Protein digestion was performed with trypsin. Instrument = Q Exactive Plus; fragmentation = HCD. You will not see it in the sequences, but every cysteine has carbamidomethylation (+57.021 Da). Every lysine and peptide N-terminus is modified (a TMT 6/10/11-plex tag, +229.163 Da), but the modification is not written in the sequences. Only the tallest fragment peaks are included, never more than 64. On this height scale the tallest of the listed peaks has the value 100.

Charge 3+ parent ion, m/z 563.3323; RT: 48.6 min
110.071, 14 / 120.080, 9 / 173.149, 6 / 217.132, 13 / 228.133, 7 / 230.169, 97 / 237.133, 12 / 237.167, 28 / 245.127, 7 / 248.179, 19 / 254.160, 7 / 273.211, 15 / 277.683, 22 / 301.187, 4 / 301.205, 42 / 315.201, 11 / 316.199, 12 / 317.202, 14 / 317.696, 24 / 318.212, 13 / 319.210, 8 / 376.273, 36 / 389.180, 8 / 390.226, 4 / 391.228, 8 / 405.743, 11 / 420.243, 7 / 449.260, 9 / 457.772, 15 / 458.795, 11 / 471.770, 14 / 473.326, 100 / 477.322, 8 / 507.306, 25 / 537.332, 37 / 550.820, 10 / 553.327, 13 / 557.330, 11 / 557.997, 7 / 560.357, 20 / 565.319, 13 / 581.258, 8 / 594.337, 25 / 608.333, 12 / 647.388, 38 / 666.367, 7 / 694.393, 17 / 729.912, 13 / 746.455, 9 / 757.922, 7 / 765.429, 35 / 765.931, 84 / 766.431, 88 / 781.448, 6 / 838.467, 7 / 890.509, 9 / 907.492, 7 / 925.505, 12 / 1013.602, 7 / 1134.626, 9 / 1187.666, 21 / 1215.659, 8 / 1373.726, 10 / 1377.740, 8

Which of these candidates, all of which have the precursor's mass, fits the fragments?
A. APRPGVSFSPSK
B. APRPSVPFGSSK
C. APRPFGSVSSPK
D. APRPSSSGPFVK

Answer C: APRPFGSVSSPK. Matched b and y ions by option: 7 for A, 5 for B, 14 for C and 5 for D.

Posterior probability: 99%
Labelled peaks: [(120.080, "immonium F"), (217.132, "int PF-28"), (230.169, "intact tag"), (237.167, "y2^2+"), (245.127, "int PF"), (254.160, "int PR"), (273.211, "a1"), (277.683, "b3^2+"), (301.205, "b1"), (317.202, "b4-18^2+"), (317.696, "b4-17^2+"), (376.273, "y1"), (389.180, "int PFGS"), (391.228, "b5-17^2+"), (471.770, "b7^2+"), (473.326, "y2"), (537.332, "b3-17"), (557.330, "precursor-18^3+"), (560.357, "y3"), (608.333, "b10^2+"), (647.388, "y4"), (694.393, "y11^2+"), (746.455, "y5"), (781.448, "b5-17"), (838.467, "b6-17"), (890.509, "y7"), (925.505, "b7-17"), (1134.626, "y9"), (1187.666, "a10"), (1215.659, "b10")]